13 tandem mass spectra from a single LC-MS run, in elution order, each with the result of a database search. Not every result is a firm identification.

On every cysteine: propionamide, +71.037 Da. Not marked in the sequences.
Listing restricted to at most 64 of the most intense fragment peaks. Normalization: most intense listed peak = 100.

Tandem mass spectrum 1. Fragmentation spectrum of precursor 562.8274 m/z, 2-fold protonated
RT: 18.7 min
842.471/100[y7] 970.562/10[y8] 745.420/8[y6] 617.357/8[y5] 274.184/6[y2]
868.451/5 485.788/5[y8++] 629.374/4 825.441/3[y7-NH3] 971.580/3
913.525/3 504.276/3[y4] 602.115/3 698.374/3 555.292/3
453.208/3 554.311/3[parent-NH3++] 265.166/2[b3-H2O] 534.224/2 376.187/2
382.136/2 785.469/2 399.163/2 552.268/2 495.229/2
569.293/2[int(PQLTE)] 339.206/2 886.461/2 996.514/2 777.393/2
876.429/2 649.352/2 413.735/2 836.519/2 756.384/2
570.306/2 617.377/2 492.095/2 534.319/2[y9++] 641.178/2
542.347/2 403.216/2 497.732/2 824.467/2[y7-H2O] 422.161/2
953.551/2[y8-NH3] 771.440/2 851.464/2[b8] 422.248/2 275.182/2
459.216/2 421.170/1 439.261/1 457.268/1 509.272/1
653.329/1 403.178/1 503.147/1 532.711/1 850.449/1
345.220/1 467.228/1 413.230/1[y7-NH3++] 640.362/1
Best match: GPKPQLTEVR
Confidence in the match: 99%
Mods: none | Calculated mass: 1123.6350 Da | Error: +4.7 ppm | Matched intensity: 62% | Bond coverage: 7 of 9

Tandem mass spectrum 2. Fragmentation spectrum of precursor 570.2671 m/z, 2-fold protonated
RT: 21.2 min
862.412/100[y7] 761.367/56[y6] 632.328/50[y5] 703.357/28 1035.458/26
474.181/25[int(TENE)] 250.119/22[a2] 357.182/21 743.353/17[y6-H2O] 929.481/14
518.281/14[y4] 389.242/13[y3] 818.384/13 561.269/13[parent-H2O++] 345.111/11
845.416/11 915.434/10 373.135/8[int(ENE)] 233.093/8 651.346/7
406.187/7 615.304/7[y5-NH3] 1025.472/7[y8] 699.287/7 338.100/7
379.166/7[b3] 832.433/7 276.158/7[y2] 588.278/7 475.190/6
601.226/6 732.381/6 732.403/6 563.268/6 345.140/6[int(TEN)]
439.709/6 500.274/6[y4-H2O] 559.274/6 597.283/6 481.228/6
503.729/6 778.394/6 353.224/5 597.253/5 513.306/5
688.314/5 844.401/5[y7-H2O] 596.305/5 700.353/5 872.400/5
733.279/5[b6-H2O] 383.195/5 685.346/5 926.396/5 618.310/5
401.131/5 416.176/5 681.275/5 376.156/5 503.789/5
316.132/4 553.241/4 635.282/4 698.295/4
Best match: NYTENELEK
Confidence in the match: 99%
Mods: none | Calculated mass: 1138.5142 Da | Error: +4.7 ppm | Matched intensity: 52% | Bond coverage: 7 of 8

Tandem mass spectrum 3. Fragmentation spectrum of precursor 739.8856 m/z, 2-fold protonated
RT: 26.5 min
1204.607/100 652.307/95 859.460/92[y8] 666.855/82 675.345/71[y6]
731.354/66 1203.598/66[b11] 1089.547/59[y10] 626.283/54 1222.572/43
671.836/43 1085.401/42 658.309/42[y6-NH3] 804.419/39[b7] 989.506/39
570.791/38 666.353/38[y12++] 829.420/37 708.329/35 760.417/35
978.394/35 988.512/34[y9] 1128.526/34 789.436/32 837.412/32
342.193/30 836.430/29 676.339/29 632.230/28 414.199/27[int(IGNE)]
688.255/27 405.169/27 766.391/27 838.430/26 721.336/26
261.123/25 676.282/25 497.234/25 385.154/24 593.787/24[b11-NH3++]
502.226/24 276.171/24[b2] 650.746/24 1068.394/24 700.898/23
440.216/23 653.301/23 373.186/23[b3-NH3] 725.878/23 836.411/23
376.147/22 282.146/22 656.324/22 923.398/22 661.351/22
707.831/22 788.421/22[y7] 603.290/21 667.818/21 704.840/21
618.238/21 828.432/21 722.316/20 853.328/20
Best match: FKNTEAIGNEVTR
Confidence in the match: 99%
Mods: none | Calculated mass: 1477.7525 Da | Error: +2.8 ppm | Matched intensity: 25% | Bond coverage: 8 of 12

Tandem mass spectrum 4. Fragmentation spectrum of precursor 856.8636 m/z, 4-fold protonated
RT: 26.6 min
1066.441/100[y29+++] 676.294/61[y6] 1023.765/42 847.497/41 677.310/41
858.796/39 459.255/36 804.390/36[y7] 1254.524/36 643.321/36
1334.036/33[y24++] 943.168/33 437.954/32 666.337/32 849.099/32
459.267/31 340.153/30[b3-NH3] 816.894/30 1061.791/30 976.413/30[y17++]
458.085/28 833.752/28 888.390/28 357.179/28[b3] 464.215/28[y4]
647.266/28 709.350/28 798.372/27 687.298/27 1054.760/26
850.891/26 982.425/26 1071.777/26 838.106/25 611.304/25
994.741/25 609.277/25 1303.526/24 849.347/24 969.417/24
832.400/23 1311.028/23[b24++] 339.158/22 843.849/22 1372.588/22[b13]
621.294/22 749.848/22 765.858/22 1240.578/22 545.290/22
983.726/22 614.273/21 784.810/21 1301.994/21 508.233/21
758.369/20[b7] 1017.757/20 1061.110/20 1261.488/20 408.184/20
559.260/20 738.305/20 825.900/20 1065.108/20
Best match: NLESEGKPEDEGSTEDEGKSDEEEKPDMEGK
Confidence in the match: 90%
Mods: none | Calculated mass: 3423.4267 Da | Error: -0.4 ppm | Matched intensity: 23% | Bond coverage: 8 of 30

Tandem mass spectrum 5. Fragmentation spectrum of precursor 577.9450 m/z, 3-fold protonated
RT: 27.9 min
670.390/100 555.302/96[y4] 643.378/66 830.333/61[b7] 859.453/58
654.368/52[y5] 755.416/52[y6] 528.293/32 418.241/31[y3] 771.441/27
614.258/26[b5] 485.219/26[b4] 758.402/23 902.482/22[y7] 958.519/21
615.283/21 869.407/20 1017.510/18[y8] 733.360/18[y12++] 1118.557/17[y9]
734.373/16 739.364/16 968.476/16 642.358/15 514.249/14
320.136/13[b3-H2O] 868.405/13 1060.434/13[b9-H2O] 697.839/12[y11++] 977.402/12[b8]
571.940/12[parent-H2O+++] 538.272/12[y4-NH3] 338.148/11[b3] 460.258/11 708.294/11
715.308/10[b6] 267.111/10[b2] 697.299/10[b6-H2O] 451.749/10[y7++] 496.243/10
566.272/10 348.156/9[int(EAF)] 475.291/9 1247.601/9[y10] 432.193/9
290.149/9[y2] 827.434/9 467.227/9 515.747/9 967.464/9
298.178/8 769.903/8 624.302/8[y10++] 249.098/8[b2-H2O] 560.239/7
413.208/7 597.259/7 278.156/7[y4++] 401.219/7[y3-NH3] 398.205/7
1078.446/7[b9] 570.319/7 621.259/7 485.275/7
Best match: HEAFETDFTVHKDR
Confidence in the match: 99%
Mods: none | Calculated mass: 1730.8012 Da | Error: +6.9 ppm | Matched intensity: 50% | Bond coverage: 11 of 13
Probably co-isolated: TPVTDPATGAVK [z=2] - b3 298.178, y5 475.291, b5 514.249, y7 643.378, y8 758.402, y9 859.453, y10 958.519

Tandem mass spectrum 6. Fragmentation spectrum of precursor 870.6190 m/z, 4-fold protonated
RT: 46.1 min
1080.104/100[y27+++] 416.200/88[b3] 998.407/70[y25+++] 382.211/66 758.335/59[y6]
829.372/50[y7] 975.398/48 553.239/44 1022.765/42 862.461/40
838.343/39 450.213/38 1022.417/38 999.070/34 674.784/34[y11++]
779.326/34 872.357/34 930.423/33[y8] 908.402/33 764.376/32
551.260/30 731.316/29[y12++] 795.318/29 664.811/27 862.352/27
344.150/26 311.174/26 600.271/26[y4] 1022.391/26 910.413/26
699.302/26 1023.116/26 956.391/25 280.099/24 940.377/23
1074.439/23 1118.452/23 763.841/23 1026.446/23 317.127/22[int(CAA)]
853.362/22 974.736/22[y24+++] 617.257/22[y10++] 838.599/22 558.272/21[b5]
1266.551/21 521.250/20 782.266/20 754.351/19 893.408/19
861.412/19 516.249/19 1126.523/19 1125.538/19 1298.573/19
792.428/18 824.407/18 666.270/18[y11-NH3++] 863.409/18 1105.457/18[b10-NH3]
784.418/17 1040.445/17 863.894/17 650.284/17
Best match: IQCAAGYEQSEHNVCQDIDECTAGTHNCR
Confidence in the match: 90%
Mods: only the fixed ones | Calculated mass: 3478.4395 Da | Error: +2.1 ppm | Matched intensity: 32% | Bond coverage: 11 of 28
Probably co-isolated: LVVECVM[+15.9949]NNVTCTR [z=2] - y3 450.213, y4 551.260, y6 764.376, y10 1298.573

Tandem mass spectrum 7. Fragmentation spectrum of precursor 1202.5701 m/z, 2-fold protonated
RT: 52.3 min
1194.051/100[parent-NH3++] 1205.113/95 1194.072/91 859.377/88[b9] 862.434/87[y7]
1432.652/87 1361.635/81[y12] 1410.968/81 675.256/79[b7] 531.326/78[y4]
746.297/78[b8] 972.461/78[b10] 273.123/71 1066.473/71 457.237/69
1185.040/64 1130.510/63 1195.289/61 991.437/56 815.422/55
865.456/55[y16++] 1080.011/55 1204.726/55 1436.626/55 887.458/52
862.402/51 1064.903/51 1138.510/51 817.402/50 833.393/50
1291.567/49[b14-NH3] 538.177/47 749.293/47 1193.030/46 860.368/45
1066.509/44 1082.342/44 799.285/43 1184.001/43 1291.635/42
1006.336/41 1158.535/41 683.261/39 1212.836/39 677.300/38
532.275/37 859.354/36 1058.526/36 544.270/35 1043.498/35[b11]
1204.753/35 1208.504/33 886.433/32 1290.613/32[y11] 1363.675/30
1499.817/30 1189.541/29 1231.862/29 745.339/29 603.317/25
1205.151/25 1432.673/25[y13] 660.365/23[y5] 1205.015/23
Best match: SADESGQALLAAGHYASDEVREK
Confidence in the match: 90%
Mods: none | Calculated mass: 2403.1302 Da | Error: -1.9 ppm | Matched intensity: 27% | Bond coverage: 9 of 22

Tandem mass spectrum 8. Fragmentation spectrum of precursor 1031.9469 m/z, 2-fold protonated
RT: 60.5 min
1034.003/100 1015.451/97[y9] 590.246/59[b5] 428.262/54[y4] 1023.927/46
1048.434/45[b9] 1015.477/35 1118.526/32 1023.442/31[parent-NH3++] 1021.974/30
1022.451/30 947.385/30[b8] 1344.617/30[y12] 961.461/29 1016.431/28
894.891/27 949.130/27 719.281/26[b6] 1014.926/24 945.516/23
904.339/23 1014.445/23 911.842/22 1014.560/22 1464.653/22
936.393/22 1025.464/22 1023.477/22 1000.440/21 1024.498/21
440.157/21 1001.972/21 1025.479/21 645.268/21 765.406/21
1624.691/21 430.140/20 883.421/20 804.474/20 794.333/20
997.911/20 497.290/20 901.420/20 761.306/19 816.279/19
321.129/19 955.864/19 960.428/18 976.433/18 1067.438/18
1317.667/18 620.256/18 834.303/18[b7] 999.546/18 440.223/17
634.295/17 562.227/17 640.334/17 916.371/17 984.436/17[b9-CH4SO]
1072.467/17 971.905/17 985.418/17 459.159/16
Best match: WM[+15.9949]QGAEDLTPEDDMPVGR
Confidence in the match: 90%
Mods: oxidation on M2 | Calculated mass: 2061.8772 Da | Error: +1.0 ppm | Matched intensity: 25% | Bond coverage: 6 of 17

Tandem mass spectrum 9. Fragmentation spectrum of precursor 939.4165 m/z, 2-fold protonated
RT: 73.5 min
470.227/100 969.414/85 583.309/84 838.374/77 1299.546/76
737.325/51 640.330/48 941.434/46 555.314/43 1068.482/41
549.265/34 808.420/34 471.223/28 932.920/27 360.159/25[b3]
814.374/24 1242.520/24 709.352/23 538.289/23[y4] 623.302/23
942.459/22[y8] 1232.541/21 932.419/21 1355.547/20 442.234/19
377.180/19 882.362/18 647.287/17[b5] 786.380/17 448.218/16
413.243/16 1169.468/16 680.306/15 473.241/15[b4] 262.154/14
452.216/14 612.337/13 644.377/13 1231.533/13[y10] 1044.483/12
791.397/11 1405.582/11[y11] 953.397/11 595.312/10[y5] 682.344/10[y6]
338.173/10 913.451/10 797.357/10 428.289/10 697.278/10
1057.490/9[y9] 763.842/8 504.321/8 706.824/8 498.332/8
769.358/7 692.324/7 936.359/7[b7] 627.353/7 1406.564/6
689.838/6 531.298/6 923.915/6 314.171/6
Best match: DPFLCCDPYSGDLYK
Confidence in the match: 90%
Mods: only the fixed ones | Calculated mass: 1876.8012 Da | Error: +9.2 ppm | Matched intensity: 11% | Bond coverage: 8 of 14

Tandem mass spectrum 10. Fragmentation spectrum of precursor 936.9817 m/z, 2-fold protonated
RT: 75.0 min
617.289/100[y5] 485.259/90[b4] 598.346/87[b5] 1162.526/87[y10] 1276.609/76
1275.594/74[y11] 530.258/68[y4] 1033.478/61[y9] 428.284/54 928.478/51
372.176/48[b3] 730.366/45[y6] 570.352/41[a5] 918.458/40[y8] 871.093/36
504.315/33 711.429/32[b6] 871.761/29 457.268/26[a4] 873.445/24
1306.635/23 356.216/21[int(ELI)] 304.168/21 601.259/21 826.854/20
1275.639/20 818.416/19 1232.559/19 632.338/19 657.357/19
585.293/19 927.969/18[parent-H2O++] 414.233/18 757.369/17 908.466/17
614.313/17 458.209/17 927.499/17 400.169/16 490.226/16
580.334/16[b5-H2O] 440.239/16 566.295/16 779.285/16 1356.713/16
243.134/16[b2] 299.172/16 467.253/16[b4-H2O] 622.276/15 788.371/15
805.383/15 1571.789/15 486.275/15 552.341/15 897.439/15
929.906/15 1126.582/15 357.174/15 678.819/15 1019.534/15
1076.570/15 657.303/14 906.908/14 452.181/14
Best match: LEELILEDTSLSPEER
Confidence in the match: 99%
Mods: none | Calculated mass: 1871.9364 Da | Error: +6.6 ppm | Matched intensity: 48% | Bond coverage: 10 of 15

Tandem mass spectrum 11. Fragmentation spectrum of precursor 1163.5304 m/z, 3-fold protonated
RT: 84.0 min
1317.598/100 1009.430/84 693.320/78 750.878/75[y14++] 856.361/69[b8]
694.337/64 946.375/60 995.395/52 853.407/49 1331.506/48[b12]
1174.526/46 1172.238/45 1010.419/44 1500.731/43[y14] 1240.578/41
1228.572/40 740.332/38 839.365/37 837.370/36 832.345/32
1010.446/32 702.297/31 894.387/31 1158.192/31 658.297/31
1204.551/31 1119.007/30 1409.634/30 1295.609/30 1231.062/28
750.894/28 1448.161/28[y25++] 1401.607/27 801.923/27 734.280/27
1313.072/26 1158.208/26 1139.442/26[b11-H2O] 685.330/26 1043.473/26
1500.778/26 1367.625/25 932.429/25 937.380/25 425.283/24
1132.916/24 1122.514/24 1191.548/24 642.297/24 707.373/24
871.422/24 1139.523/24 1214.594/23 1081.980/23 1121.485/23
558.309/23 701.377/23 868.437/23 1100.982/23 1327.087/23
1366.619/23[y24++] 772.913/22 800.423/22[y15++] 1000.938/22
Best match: FCAGGSYVGEDCPQWM[+15.9949]VPITISTSEDPNQAK
Confidence in the match: 60%
Other contenders: none of these, 40%

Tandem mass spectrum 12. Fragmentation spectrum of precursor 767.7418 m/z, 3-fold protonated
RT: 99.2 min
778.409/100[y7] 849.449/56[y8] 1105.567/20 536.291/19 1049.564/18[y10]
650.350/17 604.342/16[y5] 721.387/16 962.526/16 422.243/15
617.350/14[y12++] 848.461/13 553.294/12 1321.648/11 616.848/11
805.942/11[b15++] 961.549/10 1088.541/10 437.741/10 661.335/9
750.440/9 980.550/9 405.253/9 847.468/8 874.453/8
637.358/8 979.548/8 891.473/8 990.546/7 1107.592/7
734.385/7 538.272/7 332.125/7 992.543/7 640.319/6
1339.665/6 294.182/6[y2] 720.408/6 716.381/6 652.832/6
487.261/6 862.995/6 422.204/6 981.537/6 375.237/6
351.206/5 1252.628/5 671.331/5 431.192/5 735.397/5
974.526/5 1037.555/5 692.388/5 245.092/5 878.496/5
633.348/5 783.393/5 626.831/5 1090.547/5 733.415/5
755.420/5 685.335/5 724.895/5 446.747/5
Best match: [-17.0265]-QNM[+15.9949]KDLILLLATVASSVPNFK
Confidence in the match: 55%
Other contenders: none of these, 45%

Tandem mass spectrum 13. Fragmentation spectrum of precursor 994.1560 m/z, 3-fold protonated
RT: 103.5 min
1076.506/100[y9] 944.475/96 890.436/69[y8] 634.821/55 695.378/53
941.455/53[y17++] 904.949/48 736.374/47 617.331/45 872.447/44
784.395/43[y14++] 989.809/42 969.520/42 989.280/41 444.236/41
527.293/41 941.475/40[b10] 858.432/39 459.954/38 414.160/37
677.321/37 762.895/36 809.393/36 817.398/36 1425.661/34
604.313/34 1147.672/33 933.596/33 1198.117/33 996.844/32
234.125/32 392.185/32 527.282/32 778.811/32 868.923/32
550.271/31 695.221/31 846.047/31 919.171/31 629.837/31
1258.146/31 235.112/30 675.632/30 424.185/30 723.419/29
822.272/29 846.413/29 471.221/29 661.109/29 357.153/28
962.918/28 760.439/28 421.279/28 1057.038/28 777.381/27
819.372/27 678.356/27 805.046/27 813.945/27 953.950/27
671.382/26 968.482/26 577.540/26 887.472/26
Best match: SPLDGAMVVAASSVQGFSTVWQGLECAAK
Confidence in the match: 60%
Other contenders: none of these, 40%

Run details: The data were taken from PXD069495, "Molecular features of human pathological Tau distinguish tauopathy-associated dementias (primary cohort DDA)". Sample from Homo sapiens. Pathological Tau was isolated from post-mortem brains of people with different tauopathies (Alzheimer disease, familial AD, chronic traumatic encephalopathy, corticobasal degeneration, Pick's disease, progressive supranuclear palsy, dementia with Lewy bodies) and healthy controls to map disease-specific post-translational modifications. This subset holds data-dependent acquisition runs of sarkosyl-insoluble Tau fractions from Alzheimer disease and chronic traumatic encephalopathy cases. Conditions of this sample: material: cerebral cortex; clinical group: Alzheimer disease; extract: sarkosyl-insoluble fraction. Proteolysis: trypsin. The peptides were measured on timsTOF Pro.